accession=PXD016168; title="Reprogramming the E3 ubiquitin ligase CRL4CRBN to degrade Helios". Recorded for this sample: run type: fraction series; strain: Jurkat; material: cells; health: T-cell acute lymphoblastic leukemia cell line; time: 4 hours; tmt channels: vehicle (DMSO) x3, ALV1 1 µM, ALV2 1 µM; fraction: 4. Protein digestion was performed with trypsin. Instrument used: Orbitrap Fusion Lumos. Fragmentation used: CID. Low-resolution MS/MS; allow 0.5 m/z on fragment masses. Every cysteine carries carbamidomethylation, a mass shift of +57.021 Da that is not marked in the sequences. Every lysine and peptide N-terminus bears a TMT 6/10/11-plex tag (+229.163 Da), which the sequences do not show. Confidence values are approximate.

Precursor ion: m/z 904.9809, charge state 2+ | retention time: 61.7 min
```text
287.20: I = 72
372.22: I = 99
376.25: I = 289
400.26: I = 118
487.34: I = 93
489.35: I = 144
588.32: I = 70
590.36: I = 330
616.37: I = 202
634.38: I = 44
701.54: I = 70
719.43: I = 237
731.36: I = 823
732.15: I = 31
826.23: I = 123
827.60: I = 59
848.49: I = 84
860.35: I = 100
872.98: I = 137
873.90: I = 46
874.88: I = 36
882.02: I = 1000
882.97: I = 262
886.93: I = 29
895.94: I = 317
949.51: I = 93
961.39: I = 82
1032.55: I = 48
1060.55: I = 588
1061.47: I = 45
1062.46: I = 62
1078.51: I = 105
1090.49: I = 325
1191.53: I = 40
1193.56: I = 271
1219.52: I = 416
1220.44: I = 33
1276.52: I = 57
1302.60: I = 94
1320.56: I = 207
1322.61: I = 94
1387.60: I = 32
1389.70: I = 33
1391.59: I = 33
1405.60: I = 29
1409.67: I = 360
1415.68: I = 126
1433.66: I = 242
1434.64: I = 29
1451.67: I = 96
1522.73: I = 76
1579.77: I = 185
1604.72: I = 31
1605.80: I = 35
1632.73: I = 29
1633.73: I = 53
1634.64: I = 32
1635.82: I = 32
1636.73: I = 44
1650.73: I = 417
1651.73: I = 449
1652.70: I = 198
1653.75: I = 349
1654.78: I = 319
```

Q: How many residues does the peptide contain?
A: Residues: 12.

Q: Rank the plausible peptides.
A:
#1 GLSEDT(fo)TEETLK (prob. 0.90)

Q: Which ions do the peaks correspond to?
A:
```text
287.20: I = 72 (b1)
372.22: I = 99 (a2)
376.25: I = 289 (y1)
400.26: I = 118 (b2)
487.34: I = 93 (b3)
489.35: I = 144 (y2)
588.32: I = 70 (a4)
590.36: I = 330 (y3)
616.37: I = 202 (b4)
634.38: I = 44 (unknown)
701.54: I = 70 (y4-H2O)
719.43: I = 237 (y4)
731.36: I = 823 (b5)
732.15: I = 31 (unknown)
826.23: I = 123 (unknown)
827.60: I = 59 (unknown)
848.49: I = 84 (y5)
860.35: I = 100 (b6)
872.98: I = 137 (unknown)
873.90: I = 46 (unknown)
874.88: I = 36 (unknown)
882.02: I = 1000 (unknown)
882.97: I = 262 (unknown)
886.93: I = 29 (unknown)
895.94: I = 317 (parent-H2O^2+)
949.51: I = 93 (y6)
961.39: I = 82 (b7)
1032.55: I = 48 (unknown)
1060.55: I = 588 (unknown)
1061.47: I = 45 (unknown)
1062.46: I = 62 (a8)
1078.51: I = 105 (y7)
1090.49: I = 325 (b8)
1191.53: I = 40 (a9)
1193.56: I = 271 (y8)
1219.52: I = 416 (b9)
1220.44: I = 33 (b9 iso1)
1276.52: I = 57 (unknown)
1302.60: I = 94 (b10-H2O)
1320.56: I = 207 (b10)
1322.61: I = 94 (y9)
1387.60: I = 32 (unknown)
1389.70: I = 33 (unknown)
1391.59: I = 33 (y10-H2O)
1405.60: I = 29 (a11)
1409.67: I = 360 (y10)
1415.68: I = 126 (b11-H2O)
1433.66: I = 242 (b11)
1434.64: I = 29 (b11 iso1)
1451.67: I = 96 (unknown)
1522.73: I = 76 (y11)
1579.77: I = 185 (unknown)
1604.72: I = 31 (unknown)
1605.80: I = 35 (unknown)
1632.73: I = 29 (unknown)
1633.73: I = 53 (unknown)
1634.64: I = 32 (unknown)
1635.82: I = 32 (unknown)
1636.73: I = 44 (unknown)
1650.73: I = 417 (unknown)
1651.73: I = 449 (unknown)
1652.70: I = 198 (unknown)
1653.75: I = 349 (unknown)
1654.78: I = 319 (unknown)
```